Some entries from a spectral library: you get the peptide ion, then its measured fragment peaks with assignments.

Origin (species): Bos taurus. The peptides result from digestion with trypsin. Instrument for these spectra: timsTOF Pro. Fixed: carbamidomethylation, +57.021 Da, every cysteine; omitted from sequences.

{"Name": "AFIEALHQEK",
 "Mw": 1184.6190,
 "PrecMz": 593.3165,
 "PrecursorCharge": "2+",
 "mzs": [233.168,243.137,287.174,314.172,332.194,368.194,379.204,386.201,387.187,395.170,404.213,418.713,461.236,461.245,484.258,484.766,506.241,524.242,532.278,541.267,564.310,579.287,653.283,654.354,690.310,707.384,708.350,709.335,725.388,740.318,754.424,811.436,836.422,854.433,911.484,924.444,967.516,1071.505,1114.595,1185.625],
 "intensities": [8,4,4,10,6,3,3,10,21,3,9,3,6,4,7,9,3,5,5,33,9,18,4,31,4,11,4,5,48,8,3,5,14,100,3,19,49,5,4,21],
 "ion": ["","","","IEA internal","b3","","LHQ internal","y3-H2O","y3-NH3","","y3","y7-H2O²⁺","b4","","y8²⁺","","","y4-NH3","b5","y4","","","","y5","","y6-H2O","","","y6","","","","y7-H2O","y7","","","y8","","y9","precursor"]}
Probability: 99%

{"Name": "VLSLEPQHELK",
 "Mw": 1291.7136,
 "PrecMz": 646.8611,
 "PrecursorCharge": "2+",
 "mzs": [249.549,296.189,300.191,300.199,342.208,363.169,367.265,398.202,429.231,464.217,514.263,523.671,526.297,541.783,546.776,560.737,560.931,570.729,582.813,592.757,605.306,605.326,623.308,638.355,639.903,654.364,655.353,734.340,751.404,751.426,821.362,822.380,862.435,880.443,908.467,934.457,944.480,993.532,1080.561,1193.643],
 "intensities": [5,4,9,4,8,6,4,5,6,6,5,4,15,4,5,5,5,4,4,4,5,4,4,4,4,4,4,9,100,4,4,5,15,57,7,6,4,18,70,19],
 "ion": ["","","b3","","","","","","","","","","y4","","","","","","","","","","","precursor-NH3²⁺","","y5","","","y6","","","","y7-H2O","y7","","","","y8","y9","y10"]}
Probability: 99%